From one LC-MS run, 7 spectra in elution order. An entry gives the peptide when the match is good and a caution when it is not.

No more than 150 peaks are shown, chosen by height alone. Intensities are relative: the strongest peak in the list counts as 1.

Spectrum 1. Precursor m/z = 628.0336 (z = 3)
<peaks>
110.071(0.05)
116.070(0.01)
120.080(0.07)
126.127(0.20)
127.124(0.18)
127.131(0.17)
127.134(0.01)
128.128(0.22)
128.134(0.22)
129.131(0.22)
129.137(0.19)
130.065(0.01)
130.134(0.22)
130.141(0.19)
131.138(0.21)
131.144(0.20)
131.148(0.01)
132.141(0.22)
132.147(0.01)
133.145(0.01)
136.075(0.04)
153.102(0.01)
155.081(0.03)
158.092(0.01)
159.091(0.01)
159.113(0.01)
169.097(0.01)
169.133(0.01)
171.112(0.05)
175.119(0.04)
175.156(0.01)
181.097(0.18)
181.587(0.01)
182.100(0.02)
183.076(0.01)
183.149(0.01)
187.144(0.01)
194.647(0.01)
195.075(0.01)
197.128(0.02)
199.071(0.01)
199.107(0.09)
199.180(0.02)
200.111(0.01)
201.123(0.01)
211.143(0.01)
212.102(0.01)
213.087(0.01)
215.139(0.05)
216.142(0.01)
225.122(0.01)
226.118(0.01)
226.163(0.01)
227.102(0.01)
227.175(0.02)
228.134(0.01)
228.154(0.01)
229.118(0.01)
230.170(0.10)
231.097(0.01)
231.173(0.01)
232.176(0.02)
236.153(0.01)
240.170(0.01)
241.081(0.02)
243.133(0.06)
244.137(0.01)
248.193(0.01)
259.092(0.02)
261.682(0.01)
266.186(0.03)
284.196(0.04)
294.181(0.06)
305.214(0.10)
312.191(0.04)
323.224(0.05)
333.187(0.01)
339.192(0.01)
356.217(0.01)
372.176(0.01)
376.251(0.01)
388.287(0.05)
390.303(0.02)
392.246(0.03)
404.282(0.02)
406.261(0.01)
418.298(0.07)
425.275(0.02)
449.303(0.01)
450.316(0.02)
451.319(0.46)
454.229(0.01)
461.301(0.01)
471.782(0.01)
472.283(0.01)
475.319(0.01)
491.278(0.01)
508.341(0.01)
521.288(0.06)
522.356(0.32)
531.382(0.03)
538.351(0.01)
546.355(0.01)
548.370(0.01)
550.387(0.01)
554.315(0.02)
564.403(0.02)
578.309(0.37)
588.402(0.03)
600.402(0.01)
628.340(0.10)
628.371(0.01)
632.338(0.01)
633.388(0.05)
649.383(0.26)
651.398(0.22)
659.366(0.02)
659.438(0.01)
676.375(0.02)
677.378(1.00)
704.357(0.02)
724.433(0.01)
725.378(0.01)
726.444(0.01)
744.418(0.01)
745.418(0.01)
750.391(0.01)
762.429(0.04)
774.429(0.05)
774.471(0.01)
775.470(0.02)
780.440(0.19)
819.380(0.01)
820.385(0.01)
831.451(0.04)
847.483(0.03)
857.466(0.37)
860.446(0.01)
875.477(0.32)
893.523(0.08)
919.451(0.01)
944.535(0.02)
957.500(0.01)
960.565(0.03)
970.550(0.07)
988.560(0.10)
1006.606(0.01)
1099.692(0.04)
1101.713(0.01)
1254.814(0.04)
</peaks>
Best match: [TMTpro]-SEGVPTILEEAK[TMTpro] picked at isotope +1
Confidence: almost certain
Modifications: a TMTpro tag on the N-terminus and a TMTpro tag on K12
Theoretical neutral mass: 1880.0752 Da
Explained intensity: 83%
Fragment ions: 126.127 [reporter], 127.124 [reporter], 127.131 [reporter], 127.134 [reporter], 128.128 [reporter], 128.134 [reporter], 129.131 [reporter], 129.137 [reporter], 130.134 [reporter], 130.141 [reporter], 131.138 [reporter], 131.144 [reporter], 131.148 [reporter], 132.141 [reporter], 132.147 [reporter], 133.145 [reporter], 169.133 [internal VP-CO], 171.112 [internal PT-CO], 181.097 [internal PT-H2O], 182.100 [internal PT-H2O M+1], 187.144 [internal TI-CO], 197.128 [internal VP], 199.107 [internal PT], 199.180 [internal IL-CO], 200.111 [internal PT M+1], 215.139 [internal TI], 216.142 [internal TI M+1], 225.122 [internal LE-H2O], 226.163 [y1²⁺], 227.175 [internal IL], 231.097 [internal EE-CO], 241.081 [internal EE-H2O], 243.133 [internal LE], 244.137 [internal LE M+1], 259.092 [internal EE], 261.682 [y2²⁺], 294.181 [internal PTI-H2O], 305.214 [intact tag], 312.191 [internal PTI], 356.217 [internal ILE], 372.176 [internal LEE], 392.246 [b1], 425.275 [internal PTIL], 451.319 [y1], 521.288 [b2], 522.356 [y2], 554.315 [internal PTILE], 578.309 [b3], 633.388 [y3-H2O], 649.383 [a4], 651.398 [y3], 659.366 [b4-H2O], 677.378 [b4], 745.418 [y11²⁺], 762.429 [y4-H2O], 774.429 [b5], 780.440 [y4], 847.483 [a6], 857.466 [b6-H2O], 875.477 [b6], 893.523 [y5], 960.565 [a7], 970.550 [b7-H2O], 988.560 [b7], 1006.606 [y6]

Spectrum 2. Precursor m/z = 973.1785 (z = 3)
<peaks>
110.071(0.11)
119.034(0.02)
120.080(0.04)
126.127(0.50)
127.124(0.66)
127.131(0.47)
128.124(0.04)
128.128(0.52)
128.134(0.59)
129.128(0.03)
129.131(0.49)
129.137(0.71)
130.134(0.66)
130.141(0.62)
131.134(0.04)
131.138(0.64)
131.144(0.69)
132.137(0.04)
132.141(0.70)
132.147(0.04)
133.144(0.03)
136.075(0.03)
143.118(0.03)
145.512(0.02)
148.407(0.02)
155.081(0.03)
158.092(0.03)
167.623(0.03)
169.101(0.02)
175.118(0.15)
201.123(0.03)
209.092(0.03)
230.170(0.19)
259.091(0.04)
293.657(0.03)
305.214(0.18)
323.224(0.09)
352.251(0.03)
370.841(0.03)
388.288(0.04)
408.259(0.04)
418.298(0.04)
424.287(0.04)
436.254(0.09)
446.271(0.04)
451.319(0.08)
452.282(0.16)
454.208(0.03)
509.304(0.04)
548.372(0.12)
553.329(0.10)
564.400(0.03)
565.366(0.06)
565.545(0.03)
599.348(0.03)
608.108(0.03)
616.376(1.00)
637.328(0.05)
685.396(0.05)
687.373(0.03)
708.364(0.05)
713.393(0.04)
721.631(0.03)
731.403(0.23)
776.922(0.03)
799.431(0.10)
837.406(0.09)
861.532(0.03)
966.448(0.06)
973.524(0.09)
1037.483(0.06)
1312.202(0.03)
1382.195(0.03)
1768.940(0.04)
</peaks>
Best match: [TMTpro]-MGSGAEEAIEVNDFK[TMTpro]N[Deamidated]GITGIR
Confidence: highly likely
Modifications: a TMTpro tag on the N-terminus, a TMTpro tag on K15 and deamidation on N16
Theoretical neutral mass: 2916.5148 Da
Explained intensity: 82%
Fragment ions: 120.080 [imm F], 126.127 [reporter], 127.124 [reporter], 127.131 [reporter], 128.124 [reporter], 128.128 [reporter], 128.134 [reporter], 129.128 [reporter], 129.131 [reporter], 129.137 [reporter], 130.134 [reporter], 130.141 [reporter], 131.134 [reporter], 131.138 [reporter], 131.144 [reporter], 132.137 [reporter], 132.141 [reporter], 132.147 [reporter], 133.144 [reporter], 158.092 [y1-NH3], 175.118 [y1], 259.091 [internal EE], 305.214 [intact tag], 408.259 [a1], 436.254 [b1], 446.271 [y4], 599.348 [y6-NH3], 616.376 [y6], 637.328 [b4], 708.364 [b5], 731.403 [y7], 837.406 [b6], 966.448 [b7], 1037.483 [b8]

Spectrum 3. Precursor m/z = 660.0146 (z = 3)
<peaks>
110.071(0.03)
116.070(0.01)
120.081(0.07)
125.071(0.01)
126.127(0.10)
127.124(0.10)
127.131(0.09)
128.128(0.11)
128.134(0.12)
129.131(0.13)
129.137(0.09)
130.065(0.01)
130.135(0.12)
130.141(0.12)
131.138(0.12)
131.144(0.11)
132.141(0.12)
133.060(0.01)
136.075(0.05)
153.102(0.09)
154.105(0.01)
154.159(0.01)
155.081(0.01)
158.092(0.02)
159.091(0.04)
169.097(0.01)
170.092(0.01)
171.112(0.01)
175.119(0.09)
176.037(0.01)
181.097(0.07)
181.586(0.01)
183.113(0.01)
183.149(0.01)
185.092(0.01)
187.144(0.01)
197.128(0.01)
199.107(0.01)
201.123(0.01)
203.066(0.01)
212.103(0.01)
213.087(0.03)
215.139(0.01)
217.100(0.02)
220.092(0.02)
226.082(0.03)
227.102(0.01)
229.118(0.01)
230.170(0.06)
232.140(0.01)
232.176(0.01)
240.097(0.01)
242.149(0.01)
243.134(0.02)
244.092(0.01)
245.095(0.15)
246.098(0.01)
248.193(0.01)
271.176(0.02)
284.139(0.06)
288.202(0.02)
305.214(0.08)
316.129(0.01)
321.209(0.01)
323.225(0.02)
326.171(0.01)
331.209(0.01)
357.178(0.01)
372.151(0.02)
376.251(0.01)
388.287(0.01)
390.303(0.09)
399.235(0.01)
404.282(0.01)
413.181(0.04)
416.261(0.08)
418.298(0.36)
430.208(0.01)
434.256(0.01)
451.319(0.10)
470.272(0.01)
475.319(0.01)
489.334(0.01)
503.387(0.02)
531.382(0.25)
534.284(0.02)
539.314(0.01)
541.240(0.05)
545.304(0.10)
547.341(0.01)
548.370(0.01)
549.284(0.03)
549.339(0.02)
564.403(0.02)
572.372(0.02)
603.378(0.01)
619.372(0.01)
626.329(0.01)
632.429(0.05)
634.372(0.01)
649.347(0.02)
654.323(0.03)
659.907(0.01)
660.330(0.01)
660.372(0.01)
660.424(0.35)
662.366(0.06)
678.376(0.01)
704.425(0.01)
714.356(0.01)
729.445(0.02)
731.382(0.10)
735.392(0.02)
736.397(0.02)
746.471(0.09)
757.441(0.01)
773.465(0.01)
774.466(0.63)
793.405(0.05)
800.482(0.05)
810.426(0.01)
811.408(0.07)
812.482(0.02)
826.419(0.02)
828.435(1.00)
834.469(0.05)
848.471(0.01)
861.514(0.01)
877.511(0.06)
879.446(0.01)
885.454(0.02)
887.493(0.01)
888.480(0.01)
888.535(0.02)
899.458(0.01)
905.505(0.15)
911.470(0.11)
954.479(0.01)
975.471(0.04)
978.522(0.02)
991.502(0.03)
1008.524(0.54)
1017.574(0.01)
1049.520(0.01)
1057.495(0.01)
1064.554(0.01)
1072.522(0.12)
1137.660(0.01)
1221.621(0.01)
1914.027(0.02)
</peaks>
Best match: [TMTpro]-LLENMPM[Oxidation]PWEQIR picked at isotope +1
Confidence: almost certain
Modifications: a TMTpro tag on the N-terminus and oxidation on M7
Theoretical neutral mass: 1976.0184 Da
Explained intensity: 74%
Fragment ions: 126.127 [reporter], 127.124 [reporter], 127.131 [reporter], 128.128 [reporter], 128.134 [reporter], 129.131 [reporter], 129.137 [reporter], 130.135 [reporter], 130.141 [reporter], 131.138 [reporter], 131.144 [reporter], 132.141 [reporter], 158.092 [y1-NH3], 159.091 [imm W], 175.119 [y1], 215.139 [internal LE-CO], 217.100 [internal PM[Oxidation]-CO], 226.082 [internal EN-H2O], 242.149 [internal QI], 243.134 [internal LE], 244.092 [internal EN], 245.095 [internal PM[Oxidation]], 246.098 [internal PM[Oxidation] M+1], 271.176 [y2-NH3], 284.139 [internal PW], 288.202 [y2], 305.214 [intact tag], 316.129 [internal WE], 357.178 [internal LEN], 390.303 [a1], 399.235 [y3-NH3], 413.181 [internal PWE], 416.261 [y3], 418.298 [b1], 503.387 [a2], 531.382 [b2], 541.240 [internal PWEQ], 545.304 [y4], 632.429 [a3], 654.323 [internal PWEQI], 714.356 [y5-NH3], 731.382 [y5], 746.471 [a4], 757.441 [b4-NH3], 774.466 [b4], 810.426 [y6-H2O], 811.408 [y6-NH3], 828.435 [y6], 877.511 [a5], 887.493 [b5-H2O], 888.480 [b5-NH3], 905.505 [b5], 911.470 [y7-CH4SO], 975.471 [y7], 1008.524 [y8-CH4SO], 1072.522 [y8]

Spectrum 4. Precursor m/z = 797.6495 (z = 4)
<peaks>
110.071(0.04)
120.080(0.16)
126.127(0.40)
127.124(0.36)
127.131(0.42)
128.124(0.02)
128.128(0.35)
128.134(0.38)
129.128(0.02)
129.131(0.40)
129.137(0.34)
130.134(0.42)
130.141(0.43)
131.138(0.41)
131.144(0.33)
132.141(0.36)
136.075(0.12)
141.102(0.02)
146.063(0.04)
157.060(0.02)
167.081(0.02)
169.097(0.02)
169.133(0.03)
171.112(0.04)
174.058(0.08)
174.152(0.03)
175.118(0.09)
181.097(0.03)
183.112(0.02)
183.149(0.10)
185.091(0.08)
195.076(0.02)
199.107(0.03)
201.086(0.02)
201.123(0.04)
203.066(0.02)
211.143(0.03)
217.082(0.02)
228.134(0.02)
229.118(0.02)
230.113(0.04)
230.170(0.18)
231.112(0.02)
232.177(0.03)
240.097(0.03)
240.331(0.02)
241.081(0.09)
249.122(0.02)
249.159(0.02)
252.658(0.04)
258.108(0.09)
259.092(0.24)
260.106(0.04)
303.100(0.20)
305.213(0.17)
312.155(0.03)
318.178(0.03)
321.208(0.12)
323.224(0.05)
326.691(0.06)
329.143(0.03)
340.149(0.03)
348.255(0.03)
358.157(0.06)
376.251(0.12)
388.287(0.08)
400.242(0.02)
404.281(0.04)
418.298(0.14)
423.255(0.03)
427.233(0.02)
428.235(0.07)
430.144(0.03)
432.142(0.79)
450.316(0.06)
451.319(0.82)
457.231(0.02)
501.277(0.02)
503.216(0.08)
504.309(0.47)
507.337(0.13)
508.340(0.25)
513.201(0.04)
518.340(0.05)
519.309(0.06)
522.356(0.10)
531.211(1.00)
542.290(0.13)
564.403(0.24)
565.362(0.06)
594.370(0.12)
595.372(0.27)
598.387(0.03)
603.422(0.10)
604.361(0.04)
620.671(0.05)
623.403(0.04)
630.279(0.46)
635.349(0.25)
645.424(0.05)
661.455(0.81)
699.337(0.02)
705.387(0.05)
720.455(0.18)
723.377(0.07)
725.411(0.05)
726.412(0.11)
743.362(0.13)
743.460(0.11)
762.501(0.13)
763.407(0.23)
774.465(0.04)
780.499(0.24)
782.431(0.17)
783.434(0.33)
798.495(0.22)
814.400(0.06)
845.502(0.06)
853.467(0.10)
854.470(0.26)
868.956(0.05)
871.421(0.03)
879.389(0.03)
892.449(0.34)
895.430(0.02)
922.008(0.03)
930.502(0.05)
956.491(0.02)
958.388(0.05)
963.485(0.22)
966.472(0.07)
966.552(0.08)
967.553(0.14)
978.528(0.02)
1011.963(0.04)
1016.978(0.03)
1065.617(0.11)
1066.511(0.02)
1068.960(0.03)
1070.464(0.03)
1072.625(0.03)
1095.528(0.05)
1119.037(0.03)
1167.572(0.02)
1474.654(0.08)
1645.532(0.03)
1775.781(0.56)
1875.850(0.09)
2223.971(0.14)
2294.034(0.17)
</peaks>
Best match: [TMTpro]-AQMQEAMTQEVSDVFSDTTTPIK[TMTpro] with a sodium ion in place of a proton (+21.982 Da); the site is not settled
Confidence: highly likely
Fragment ions: 120.080 [imm F], 126.127 [reporter], 127.124 [reporter], 127.131 [reporter], 128.124 [reporter], 128.128 [reporter], 128.134 [reporter], 129.128 [reporter], 129.131 [reporter], 129.137 [reporter], 130.134 [reporter], 130.141 [reporter], 131.138 [reporter], 131.144 [reporter], 132.141 [reporter], 305.213 [intact tag], 329.143 [internal QEA], 348.255 [a1], 376.251 [b1], 451.319 [y1], 504.309 [b2], 564.403 [y2], 635.349 [b3], 661.455 [y3], 762.501 [y4], 763.407 [b4], 892.449 [b5], 963.485 [b6], 1474.654 [b10], 1775.781 [b13], 2223.971 [b17]

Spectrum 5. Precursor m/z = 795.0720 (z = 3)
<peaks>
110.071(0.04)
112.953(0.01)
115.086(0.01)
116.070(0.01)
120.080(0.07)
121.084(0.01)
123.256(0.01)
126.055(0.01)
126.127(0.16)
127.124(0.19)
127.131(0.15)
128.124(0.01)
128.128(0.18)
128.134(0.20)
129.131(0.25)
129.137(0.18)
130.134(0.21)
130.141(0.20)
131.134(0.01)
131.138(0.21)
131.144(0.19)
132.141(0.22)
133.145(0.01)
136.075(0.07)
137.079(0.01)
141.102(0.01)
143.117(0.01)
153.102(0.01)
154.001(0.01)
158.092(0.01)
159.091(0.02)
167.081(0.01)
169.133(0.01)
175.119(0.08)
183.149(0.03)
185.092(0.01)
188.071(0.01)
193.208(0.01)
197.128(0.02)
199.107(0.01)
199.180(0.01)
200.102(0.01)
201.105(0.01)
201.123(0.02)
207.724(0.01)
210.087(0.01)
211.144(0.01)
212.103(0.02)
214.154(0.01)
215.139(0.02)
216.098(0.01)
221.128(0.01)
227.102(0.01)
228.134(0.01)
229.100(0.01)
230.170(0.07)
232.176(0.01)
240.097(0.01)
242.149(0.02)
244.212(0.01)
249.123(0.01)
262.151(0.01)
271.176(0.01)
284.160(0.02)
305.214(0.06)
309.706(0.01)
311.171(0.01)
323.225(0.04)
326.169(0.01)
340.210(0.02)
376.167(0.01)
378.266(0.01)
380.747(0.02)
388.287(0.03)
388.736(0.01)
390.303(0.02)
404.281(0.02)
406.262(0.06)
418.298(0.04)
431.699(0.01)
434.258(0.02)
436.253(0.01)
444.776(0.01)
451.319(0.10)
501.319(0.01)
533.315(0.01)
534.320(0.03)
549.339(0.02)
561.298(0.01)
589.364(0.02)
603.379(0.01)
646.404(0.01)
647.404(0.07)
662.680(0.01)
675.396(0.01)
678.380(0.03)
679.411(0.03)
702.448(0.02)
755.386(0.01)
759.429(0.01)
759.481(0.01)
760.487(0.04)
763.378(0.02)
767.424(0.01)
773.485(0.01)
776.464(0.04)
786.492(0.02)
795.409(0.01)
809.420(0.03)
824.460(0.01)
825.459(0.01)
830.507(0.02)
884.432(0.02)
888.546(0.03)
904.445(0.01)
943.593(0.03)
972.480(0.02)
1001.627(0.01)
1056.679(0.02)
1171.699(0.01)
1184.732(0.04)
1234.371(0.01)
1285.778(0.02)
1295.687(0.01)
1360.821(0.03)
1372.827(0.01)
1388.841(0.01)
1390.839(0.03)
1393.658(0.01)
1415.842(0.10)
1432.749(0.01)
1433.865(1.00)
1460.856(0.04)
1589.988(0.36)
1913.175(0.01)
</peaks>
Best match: [TMTpro]-LMEMYNNVFC[Carbamidomethyl]PPMK[TMTpro] picked at isotope +1
Confidence: highly likely
Modifications: a TMTpro tag on the N-terminus, carbamidomethylation on C10 and a TMTpro tag on K14
Theoretical neutral mass: 2381.1901 Da
Explained intensity: 48%
Fragment ions: 120.080 [imm F], 121.084 [imm F M+1], 126.127 [reporter], 127.124 [reporter], 127.131 [reporter], 128.124 [reporter], 128.128 [reporter], 128.134 [reporter], 129.131 [reporter], 129.137 [reporter], 130.134 [reporter], 130.141 [reporter], 131.134 [reporter], 131.138 [reporter], 131.144 [reporter], 132.141 [reporter], 133.145 [reporter], 136.075 [imm Y], 137.079 [imm Y M+1], 305.214 [intact tag], 340.210 [y3²⁺], 388.736 [y4²⁺], 390.303 [a1], 418.298 [b1], 451.319 [y1], 549.339 [b2], 678.380 [b3], 679.411 [y3], 776.464 [y4], 809.420 [b4], 972.480 [b5]

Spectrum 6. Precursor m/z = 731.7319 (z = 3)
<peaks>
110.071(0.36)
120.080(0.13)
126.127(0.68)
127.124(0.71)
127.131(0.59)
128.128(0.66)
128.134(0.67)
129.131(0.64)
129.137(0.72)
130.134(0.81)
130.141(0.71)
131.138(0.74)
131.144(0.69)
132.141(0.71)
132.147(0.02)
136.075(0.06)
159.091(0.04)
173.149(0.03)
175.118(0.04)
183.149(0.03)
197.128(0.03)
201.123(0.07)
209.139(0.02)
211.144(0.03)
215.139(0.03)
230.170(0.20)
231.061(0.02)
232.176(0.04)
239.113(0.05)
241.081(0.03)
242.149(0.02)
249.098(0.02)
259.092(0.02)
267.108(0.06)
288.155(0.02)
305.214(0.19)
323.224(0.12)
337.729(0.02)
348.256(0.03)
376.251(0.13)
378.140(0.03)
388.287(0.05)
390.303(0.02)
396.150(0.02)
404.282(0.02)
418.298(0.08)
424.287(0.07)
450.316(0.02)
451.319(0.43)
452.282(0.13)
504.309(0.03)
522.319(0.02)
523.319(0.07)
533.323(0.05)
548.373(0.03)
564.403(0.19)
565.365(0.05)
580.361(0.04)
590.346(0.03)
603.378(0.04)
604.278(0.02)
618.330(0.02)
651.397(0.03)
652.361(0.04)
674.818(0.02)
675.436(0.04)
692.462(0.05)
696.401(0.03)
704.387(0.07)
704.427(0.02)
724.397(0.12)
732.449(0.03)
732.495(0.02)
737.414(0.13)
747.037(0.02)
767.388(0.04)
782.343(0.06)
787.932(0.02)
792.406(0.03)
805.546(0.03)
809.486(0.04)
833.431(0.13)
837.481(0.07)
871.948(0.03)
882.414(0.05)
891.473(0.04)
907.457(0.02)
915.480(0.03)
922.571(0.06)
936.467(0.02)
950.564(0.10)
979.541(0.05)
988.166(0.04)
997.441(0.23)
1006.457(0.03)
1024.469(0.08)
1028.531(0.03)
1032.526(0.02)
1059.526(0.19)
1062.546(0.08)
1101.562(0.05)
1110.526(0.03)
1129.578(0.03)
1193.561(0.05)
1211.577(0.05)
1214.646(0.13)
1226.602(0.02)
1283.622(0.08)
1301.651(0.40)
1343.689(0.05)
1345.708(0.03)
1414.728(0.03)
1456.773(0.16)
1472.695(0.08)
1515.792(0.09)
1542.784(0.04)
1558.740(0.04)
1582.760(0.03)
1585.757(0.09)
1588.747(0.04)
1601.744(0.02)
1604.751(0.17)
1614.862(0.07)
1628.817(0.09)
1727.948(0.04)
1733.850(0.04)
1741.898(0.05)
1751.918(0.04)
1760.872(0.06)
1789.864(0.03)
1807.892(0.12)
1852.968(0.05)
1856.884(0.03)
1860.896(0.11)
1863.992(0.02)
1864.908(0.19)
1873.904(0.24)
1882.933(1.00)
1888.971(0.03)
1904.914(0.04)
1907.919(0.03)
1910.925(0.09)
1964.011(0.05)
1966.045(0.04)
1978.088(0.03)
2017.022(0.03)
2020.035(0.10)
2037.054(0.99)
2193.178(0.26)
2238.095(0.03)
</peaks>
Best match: no reliable match

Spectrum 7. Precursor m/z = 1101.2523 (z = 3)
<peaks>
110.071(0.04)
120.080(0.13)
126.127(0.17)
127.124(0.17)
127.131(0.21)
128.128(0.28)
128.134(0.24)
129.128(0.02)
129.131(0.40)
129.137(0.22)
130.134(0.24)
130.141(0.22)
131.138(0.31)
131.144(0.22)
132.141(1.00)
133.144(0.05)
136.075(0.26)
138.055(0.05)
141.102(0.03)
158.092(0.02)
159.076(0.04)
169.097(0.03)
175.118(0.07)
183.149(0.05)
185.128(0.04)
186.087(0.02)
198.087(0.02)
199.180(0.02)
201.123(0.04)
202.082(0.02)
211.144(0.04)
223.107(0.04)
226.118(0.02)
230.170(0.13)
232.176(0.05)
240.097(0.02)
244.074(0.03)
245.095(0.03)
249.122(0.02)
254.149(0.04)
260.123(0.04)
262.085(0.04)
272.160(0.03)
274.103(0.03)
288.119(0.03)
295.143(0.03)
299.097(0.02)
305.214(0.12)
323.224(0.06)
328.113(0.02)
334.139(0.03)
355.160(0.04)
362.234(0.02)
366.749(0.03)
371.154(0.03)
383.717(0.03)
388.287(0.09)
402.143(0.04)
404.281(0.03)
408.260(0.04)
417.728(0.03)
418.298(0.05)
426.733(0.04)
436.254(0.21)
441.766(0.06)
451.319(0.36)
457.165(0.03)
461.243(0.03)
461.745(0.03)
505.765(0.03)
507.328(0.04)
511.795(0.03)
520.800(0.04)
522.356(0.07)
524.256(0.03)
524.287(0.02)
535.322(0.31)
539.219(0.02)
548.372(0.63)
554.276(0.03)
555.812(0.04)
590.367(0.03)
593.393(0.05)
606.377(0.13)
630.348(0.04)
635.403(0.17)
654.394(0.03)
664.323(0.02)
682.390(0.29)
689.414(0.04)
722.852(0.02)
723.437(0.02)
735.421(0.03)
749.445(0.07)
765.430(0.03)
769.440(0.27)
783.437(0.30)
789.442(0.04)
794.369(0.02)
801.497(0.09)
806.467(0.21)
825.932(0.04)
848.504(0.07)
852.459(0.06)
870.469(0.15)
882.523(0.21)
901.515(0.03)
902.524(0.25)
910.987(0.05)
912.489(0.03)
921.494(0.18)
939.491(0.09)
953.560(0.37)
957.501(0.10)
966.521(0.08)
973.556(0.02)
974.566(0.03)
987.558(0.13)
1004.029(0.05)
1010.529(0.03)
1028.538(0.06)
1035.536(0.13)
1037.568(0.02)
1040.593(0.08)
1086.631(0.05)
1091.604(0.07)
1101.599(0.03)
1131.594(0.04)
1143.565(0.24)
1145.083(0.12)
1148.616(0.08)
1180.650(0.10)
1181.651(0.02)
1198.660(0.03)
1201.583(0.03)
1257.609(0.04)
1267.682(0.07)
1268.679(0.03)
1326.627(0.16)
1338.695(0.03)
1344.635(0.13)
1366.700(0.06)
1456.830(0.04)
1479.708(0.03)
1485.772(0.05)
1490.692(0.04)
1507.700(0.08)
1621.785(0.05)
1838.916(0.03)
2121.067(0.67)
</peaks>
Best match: [TMTpro]-TSLYLASSASAEFFADIALAPM[Oxidation]EAAK[TMTpro] picked at isotope +2
Confidence: more likely than not
Other possibilities: [TMTpro]-TSLYLASSASAEFFADIALAP[Oxidation]MEAAK[TMTpro] picked at isotope +2 (less likely)
Fragment ions, assuming the first: 120.080 [imm F], 126.127 [reporter], 127.124 [reporter], 127.131 [reporter], 128.128 [reporter], 128.134 [reporter], 129.128 [reporter], 129.131 [reporter], 129.137 [reporter], 130.134 [reporter], 130.141 [reporter], 131.138 [reporter], 131.144 [reporter], 132.141 [reporter], 133.144 [reporter], 136.075 [imm Y], 254.149 [internal LAS-H2O], 272.160 [internal LAS], 288.119 [internal SAE], 305.214 [intact tag], 334.139 [internal FAD], 451.319 [y1], 522.356 [y2], 593.393 [y3], 606.377 [b3], 769.440 [b4], 825.932 [y13-NH3²⁺], 882.523 [b5], 902.524 [y6-CH4SO], 953.560 [b6], 966.521 [y6], 973.556 [y7-CH4SO], 974.566 [y7-CH4SO M+1], 1037.568 [y7], 1040.593 [b7], 1180.650 [b9-H2O], 1181.651 [b9-H2O M+1], 1198.660 [b9], 1267.682 [b10-H2O], 1268.679 [b10-H2O M+1], 1456.830 [y12-CH4SO], 1485.772 [b12]

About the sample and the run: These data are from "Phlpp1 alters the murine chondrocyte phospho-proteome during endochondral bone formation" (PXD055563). The sample under study is from Mus musculus. The sample: material: chondrocytes; extract: total protein (unenriched); fraction: 10. Protease: trypsin. Measurements were performed with Orbitrap Fusion Lumos as the instrument.